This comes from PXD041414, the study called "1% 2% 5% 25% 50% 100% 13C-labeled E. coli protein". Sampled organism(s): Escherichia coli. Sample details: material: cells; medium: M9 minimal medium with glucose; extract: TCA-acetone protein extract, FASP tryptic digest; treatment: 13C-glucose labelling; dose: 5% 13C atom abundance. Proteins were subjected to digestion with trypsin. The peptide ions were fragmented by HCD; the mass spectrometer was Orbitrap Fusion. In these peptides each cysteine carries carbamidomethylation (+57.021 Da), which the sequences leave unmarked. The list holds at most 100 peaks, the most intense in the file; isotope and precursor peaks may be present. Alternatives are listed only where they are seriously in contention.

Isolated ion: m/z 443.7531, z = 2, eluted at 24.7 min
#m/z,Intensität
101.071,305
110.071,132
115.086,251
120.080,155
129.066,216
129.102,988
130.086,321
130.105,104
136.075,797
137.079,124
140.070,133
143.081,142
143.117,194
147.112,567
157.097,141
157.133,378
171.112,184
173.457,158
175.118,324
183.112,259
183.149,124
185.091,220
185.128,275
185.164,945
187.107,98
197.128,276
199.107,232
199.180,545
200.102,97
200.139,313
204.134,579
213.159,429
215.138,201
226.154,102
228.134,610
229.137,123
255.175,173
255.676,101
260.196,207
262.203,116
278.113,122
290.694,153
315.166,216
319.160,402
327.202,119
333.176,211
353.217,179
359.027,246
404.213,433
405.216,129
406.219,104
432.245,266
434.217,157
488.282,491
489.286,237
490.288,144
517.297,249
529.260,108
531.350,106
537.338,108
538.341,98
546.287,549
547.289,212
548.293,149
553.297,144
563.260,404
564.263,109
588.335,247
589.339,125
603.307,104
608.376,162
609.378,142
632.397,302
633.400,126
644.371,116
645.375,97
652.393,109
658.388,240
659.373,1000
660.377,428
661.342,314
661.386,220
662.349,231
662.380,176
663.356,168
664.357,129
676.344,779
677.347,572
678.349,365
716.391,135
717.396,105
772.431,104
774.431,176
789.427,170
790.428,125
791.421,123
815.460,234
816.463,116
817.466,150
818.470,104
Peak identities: 147.112 y1, 319.160 y3, 432.245 y4, 546.287 y5, 659.373 y6, 815.460 y8, 129.066 b2, 228.134 b3, 129.102 y1-H2O, 130.086 y1-NH3, 529.260 y5-NH3, 101.071 a2, 200.139 a3, 327.202 VLN internal, 130.105 y1-H2O M+1, 229.137 b3 M+1, 547.289 y5 M+1, 548.293 y5 M+2, 660.377 y6 M+1, 661.386 y6 M+2, 816.463 y8 M+1
Candidates, best first: {"AGVLNLGDK": "99%"}
Modified residues: none
Chemical formula: C38H67N11O13
Calculated mass: 885.4920 Da
Share of listed intensity explained: 29%
From protein: Colicin I receptor (cirA, P17315)
Residues: 631-639
Organism: Escherichia coli
Neutral mass: 885.492 Da